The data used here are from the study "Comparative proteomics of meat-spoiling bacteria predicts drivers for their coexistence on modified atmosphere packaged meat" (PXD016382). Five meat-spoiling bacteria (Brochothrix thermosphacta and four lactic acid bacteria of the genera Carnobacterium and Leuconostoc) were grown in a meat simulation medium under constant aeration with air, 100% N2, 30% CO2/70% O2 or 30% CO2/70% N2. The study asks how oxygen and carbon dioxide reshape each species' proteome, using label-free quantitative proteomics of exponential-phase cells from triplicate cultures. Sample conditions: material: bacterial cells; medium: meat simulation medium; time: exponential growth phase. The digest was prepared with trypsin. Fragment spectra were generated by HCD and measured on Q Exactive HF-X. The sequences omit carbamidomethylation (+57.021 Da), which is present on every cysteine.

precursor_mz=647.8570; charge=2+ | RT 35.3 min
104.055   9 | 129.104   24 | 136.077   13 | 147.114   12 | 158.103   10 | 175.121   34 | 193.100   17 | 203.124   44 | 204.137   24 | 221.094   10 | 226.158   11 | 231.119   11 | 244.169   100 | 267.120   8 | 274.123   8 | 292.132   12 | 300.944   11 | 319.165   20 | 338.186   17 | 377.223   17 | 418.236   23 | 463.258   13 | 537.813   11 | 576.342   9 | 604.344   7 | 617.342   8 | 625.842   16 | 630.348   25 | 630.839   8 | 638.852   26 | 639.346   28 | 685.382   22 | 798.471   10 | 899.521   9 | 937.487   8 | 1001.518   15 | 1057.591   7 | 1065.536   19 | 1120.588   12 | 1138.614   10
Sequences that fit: {"GYGTTLGNSLRR": "60%"}
Measured neutral mass: 1293.699 Da
Marked peaks:
- Y immonium, 136.077
- y1, 175.121
- a2, 193.100
- b2, 221.094
- y10^2, 537.813
- prec-H2O^2, 638.852
- prec-NH3^2, 639.346
- y6-NH3, 685.382
- y7-NH3, 798.471
- y8-NH3, 899.521
- y10-NH3, 1057.591
- b11, 1120.588